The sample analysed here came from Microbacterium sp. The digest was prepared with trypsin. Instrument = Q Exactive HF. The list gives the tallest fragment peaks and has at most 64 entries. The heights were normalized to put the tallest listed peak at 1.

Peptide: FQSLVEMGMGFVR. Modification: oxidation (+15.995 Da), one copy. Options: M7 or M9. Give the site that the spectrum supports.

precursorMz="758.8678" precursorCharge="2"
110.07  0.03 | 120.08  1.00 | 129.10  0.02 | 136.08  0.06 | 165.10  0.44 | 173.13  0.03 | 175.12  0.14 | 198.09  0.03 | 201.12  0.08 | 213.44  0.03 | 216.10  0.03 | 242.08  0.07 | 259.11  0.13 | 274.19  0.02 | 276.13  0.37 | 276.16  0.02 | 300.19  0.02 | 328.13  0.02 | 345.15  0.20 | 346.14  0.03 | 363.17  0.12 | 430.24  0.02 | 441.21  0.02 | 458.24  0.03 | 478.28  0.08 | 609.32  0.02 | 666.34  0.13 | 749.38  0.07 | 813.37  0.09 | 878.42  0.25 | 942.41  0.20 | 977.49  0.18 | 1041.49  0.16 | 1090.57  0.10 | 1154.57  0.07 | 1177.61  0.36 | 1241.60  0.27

The modification resides on M7; written in full, FQSLVEM[+15.9949]GMGFVR. It is M7, and not M9, that fits y5 at 609.32 and y6 at 666.34.

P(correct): 99%
Matched peaks: 120.08 imm(F); 173.13 internal SL-CO; 175.12 y1; 198.09 internal QS-H2O; 201.12 internal SL; 216.10 internal QS; 259.11 b2-NH3; 274.19 y2; 276.13 b2; 300.19 internal SLV; 345.15 b3-H2O; 346.14 b3-NH3; 363.17 b3; 458.24 b4-H2O; 478.28 y4; 609.32 y5; 666.34 y6; 749.38 y7-CH4SO; 813.37 y7; 878.42 y8-CH4SO; 942.41 y8; 977.49 y9-CH4SO; 1041.49 y9; 1090.57 y10-CH4SO; 1154.57 y10; 1177.61 y11-CH4SO; 1241.60 y11